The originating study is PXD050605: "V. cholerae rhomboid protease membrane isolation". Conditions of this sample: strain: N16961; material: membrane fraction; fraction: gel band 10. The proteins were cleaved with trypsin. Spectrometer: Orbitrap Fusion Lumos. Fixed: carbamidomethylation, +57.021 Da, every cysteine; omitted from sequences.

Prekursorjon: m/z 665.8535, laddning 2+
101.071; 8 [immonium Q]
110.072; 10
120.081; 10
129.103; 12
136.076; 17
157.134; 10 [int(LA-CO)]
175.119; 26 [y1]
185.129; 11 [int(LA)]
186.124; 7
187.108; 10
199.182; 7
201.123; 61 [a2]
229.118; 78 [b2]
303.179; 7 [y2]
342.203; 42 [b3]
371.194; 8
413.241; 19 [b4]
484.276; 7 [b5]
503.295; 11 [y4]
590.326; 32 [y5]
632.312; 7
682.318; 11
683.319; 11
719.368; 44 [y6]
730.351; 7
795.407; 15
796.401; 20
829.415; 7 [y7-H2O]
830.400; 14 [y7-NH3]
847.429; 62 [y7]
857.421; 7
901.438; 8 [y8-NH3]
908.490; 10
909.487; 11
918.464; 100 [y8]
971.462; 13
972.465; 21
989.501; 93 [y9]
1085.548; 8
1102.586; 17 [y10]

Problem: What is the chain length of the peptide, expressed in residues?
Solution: Number of residues: 12.

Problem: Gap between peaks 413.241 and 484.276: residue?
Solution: They sit 71.035 apart, and that matches alanine (A) (residue mass 71.037).

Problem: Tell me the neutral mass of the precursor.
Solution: Computed: 1329.692 Da. Method: (m/z − 1.00728) × 2.

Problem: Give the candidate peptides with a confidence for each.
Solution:
* DLLAAQESSLQR [99%]

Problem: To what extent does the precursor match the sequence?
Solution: Error +2.7 ppm vs. calculated m/z 665.8517.

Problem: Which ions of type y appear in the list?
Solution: y1, y2, y4, y5, y6, y7, y8, y9 and y10.